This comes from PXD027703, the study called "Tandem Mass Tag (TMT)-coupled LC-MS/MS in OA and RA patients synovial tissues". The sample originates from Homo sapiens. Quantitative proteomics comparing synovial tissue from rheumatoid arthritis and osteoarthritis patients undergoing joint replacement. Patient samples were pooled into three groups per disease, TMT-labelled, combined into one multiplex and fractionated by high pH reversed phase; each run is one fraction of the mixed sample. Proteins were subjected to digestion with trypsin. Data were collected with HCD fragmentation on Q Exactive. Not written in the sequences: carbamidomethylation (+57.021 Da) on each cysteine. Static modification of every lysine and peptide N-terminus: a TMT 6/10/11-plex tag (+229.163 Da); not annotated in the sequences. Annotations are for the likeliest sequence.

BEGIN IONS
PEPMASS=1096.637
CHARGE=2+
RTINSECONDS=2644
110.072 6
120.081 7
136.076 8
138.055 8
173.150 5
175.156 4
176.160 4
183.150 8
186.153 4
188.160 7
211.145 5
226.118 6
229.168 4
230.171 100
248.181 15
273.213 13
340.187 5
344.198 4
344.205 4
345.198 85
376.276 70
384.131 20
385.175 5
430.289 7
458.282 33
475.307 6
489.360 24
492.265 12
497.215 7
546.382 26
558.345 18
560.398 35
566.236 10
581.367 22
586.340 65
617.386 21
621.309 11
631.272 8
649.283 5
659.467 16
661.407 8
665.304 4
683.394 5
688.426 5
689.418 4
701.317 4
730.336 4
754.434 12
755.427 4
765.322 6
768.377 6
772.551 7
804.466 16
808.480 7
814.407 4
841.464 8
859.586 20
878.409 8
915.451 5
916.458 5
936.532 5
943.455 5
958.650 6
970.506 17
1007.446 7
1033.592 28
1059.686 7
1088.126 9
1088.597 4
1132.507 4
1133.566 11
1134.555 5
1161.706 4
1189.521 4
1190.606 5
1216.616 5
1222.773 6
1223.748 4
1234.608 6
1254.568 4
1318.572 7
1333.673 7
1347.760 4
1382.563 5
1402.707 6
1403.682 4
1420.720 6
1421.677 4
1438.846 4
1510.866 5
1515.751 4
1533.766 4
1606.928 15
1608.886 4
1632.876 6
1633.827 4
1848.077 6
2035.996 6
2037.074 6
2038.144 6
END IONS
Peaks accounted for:
| m/z | ion |
|---|---|
| 230.171 | intact tag |
| 345.198 | b1 |
| 376.276 | y1 |
| 586.340 | b3 |
| 560.398 | y3 |
| 458.282 | b2 |
| 489.360 | y2 |
| 859.586 | y6 |
| 558.345 | a3 |
| 970.506 | b7 |
| 659.467 | y4 |
| 1606.928 | y13 |
| 754.434 | b5 |
| 1133.566 | b8 |
| 1088.126 | p-NH3^2 |
| 841.464 | b6 |
| 136.076 | immonium Y |
| 430.289 | a2 |
| 772.551 | y5 |
| 1234.608 | b9 |
| 1848.077 | y15 |
| 1402.707 | b11-H2O |
| 1222.773 | y9 |
| 226.118 | internal-QP |
| 1632.876 | b13 |
| 958.650 | y7 |
| 1420.720 | b11 |
| 683.394 | b4 |
| 385.175 | internal-PASE |
| 649.283 | internal-PASEYT |
| 1216.616 | b9-H2O |
| 1438.846 | y11 |
| 1403.682 | b11-NH3 |
First choice: N[+0.9840]LQPASEYTVSLVAIK - 99%
PTMs: deamidation on N1; Chemical formula: C94[13C]8H168N20[15N]2O30; Calculated mass: 2191.2506 Da; Matched intensity: 57%; Bond coverage: 15 of 15; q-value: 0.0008; Species: Homo sapiens; Precursor neutral mass: 2191.259 Da